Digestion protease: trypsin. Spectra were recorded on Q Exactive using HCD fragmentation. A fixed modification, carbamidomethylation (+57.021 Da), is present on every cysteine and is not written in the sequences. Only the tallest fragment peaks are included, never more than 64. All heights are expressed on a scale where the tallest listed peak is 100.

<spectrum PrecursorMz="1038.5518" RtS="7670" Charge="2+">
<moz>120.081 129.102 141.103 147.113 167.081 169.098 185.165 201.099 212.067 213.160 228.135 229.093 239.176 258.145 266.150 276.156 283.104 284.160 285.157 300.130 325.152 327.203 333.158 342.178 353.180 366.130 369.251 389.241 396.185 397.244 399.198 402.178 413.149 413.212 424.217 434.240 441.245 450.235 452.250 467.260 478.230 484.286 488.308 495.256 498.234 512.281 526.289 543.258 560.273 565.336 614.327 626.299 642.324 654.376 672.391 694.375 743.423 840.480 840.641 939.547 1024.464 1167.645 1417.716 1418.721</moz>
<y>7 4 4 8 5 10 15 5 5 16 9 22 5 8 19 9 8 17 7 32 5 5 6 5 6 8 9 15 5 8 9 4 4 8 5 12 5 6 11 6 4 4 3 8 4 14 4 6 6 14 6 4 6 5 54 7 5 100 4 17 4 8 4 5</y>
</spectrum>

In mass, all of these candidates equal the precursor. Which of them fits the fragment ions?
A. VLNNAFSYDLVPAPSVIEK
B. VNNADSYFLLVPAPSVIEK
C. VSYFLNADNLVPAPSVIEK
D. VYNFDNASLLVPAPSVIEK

Candidate A. The b and y ion matches total 14 for A, 10 for B, 9 for C and 9 for D.

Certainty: 0.99
Peak labels: 147.113: y1; 276.156: y2; 389.241: y3; 488.308: y4; 672.391: y6; 743.423: y7; 840.480: y8; 939.547: y9; 1167.645: y11; 213.160: b2; 327.203: b3; 441.245: b4; 512.281: b5; 1024.464: b9; 129.102: y1-H2O; 258.145: y2-H2O; 654.376: y6-H2O; 424.217: b4-NH3; 495.256: b5-NH3; 642.324: b6-NH3; 185.165: a2; 484.286: a5; 141.103: PA-CO internal; 169.098: PA internal; 201.099: NN-CO internal; 228.135: LN internal; 229.093: NN internal; 266.150: PAP internal; 284.160: PSV internal; 300.130: NNA internal; 333.158: NAF internal; 342.178: LNN internal; 353.180: PAPS internal; 366.130: SYD internal; 397.244: PSVI internal; 413.212: LNNA internal; 452.250: PAPSV internal; 526.289: PSVIE internal; 565.336: PAPSVI internal; 120.081: F immonium